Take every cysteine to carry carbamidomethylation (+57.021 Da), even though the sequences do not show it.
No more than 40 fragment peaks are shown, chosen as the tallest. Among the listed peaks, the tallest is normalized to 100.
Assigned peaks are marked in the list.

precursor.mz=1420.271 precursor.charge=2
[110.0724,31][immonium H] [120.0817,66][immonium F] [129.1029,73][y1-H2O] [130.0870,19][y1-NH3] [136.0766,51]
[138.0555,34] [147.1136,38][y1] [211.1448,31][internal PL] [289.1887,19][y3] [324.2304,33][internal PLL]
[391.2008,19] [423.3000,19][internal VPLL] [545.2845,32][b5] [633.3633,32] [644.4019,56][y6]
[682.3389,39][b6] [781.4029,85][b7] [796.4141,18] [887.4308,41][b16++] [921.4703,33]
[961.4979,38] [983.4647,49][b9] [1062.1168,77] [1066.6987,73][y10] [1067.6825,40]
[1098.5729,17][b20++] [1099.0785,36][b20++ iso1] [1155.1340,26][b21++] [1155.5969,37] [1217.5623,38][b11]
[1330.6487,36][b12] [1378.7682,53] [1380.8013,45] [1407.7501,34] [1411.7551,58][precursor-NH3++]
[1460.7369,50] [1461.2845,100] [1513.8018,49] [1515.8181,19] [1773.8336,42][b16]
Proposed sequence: KAVMDHVSDSFLETNVPLLVLIEAAK
Conf.: highly likely
Competing matches: none found
PTMs: none; Molecular formula: C128H211N31O39S; Calculated monoisotopic mass: 2838.5201 Da; Taxon: Homo sapiens; Measured neutral mass: 2838.527 Da

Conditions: Organism: Homo sapiens. Experimental condition: material: cell line; strain: IOSE397. Protease used: trypsin. Fragmentation by HCD.